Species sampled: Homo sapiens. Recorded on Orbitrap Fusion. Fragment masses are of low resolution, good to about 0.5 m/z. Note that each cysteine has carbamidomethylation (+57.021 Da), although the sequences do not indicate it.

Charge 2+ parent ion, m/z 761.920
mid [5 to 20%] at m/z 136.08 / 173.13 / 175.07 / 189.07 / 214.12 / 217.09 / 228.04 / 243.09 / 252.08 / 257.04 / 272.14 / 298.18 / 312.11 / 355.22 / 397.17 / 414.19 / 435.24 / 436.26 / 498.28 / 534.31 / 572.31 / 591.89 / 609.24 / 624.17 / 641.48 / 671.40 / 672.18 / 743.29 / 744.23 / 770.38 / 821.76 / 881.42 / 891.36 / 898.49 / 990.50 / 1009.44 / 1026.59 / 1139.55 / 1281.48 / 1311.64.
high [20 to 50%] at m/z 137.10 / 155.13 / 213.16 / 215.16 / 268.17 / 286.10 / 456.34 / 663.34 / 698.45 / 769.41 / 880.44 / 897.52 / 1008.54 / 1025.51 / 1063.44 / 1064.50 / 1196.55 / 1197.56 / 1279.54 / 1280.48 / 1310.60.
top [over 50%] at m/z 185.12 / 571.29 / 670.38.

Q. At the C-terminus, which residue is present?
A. That is lysine (K).

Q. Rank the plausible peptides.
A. VLNGNQQVVDTSLK(+8), 99%

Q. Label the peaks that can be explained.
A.
y1-H2O: 137.10
y1: 155.13
a2: 185.12
b2: 213.16
y2: 268.17
y3: 355.22
y4: 456.34
b5: 498.28
y5: 571.29
y5 isotope: 572.31
b6-NH3: 609.24
y6: 670.38
y6 isotope: 671.40
y7: 769.41
y7 isotope: 770.38
y8-NH3: 880.44
y8-NH3 isotope: 881.42
y8: 897.52
y8 isotope: 898.49
y9-NH3: 1008.54
y9-NH3 isotope: 1009.44
y9: 1025.51
y9 isotope: 1026.59
y10: 1139.55
y11: 1196.55
y11 isotope: 1197.56
y12: 1310.60
y12 isotope: 1311.64

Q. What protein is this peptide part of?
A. FMR1-interacting protein NUFIP2 (NUFIP2, Q7Z417), residues 123 to 136.

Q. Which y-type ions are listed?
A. y1, y2, y3, y4, y5, y6, y7, y8, y9, y10, y11 and y12.